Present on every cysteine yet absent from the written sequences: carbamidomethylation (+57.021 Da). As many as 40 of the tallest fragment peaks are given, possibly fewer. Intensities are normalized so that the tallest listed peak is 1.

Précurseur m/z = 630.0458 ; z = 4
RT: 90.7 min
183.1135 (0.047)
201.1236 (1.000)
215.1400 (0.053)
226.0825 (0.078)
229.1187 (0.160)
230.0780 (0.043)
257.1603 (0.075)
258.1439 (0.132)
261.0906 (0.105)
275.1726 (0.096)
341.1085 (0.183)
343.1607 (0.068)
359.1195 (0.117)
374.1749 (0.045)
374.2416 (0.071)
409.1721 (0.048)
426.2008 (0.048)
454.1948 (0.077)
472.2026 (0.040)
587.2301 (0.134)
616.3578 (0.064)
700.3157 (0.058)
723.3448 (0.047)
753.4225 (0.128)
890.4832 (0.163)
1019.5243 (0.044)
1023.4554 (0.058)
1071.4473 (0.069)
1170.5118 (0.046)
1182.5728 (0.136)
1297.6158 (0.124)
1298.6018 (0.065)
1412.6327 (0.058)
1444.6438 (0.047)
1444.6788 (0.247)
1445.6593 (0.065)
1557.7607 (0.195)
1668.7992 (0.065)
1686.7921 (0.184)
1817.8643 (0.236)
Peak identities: 275.1726 -> y2; 374.2416 -> y3; 616.3578 -> y5; 753.4225 -> y6; 890.4832 -> y7; 1019.5243 -> y8; 1182.5728 -> y9; 1297.6158 -> y10; 1444.6788 -> y11; 1557.7607 -> y12; 1686.7921 -> y13; 1817.8643 -> y14; 229.1187 -> b2; 472.2026 -> b4; 587.2301 -> b5; 700.3157 -> b6; 257.1603 -> y2-H2O; 258.1439 -> y2-NH3; 1668.7992 -> y13-H2O; 454.1948 -> b4-H2O; 201.1236 -> a2; 230.0780 -> internal ND; 261.0906 -> internal ME; 341.1085 -> internal END-H2O; 343.1607 -> internal NDL; 359.1195 -> internal END; 374.1749 -> internal LME
Peptide: DIENDLMELFDYEHHELVQK [firm]
Modifications: none; Precursor mass error: +0.5 ppm; Share of listed intensity explained: 85%; Bonds covered: 15 of 19; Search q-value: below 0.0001; Order not fixed by the main ion series: D1-I2, E3-N4, E16-L17, Q19-K20

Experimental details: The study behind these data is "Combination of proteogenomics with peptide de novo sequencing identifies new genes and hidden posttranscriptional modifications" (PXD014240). Source species: Sordaria macrospora. Recorded for this sample: strain: R19027 (wild type); genotype: wild type; genome: PRJNA391581; material: mycelium; time: 7 days; medium: BMM liquid medium; method: trypsin digestion, pH 8. Proteolysis: trypsin.